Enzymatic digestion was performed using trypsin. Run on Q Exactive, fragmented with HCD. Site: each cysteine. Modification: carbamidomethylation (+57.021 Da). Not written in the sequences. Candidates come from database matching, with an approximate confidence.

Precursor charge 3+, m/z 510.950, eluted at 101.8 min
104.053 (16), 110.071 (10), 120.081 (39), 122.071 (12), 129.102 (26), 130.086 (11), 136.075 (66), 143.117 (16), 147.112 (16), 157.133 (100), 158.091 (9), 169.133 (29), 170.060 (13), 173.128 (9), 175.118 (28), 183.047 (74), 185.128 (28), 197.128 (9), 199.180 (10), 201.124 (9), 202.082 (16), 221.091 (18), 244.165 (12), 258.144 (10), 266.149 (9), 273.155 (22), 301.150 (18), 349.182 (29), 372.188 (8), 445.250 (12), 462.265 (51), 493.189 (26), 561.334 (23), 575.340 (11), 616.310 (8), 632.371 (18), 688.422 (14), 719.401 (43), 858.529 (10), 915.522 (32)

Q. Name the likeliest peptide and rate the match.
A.
- AISGGVMPVSAVLSSR: 0.99

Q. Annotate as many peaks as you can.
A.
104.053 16 imm(M)
110.071 10 n/a
120.081 39 n/a
122.071 12 n/a
129.102 26 n/a
130.086 11 n/a
136.075 66 n/a
143.117 16 n/a
147.112 16 n/a
157.133 100 a2
158.091 9 y1-NH3
169.133 29 int. PV-CO
170.060 13 n/a
173.128 9 int. IS-CO
175.118 28 y1
183.047 74 n/a
185.128 28 b2
197.128 9 int. PV
199.180 10 n/a
201.124 9 int. IS
202.082 16 int. SGG
221.091 18 n/a
244.165 12 a3
258.144 10 int. ISG
266.149 9 n/a
273.155 22 n/a
301.150 18 int. SGGV
349.182 29 y3
372.188 8 n/a
445.250 12 n/a
462.265 51 y4
493.189 26 n/a
561.334 23 y5
575.340 11 n/a
616.310 8 b7
632.371 18 y6
688.422 14 n/a
719.401 43 y7
858.529 10 n/a
915.522 32 y9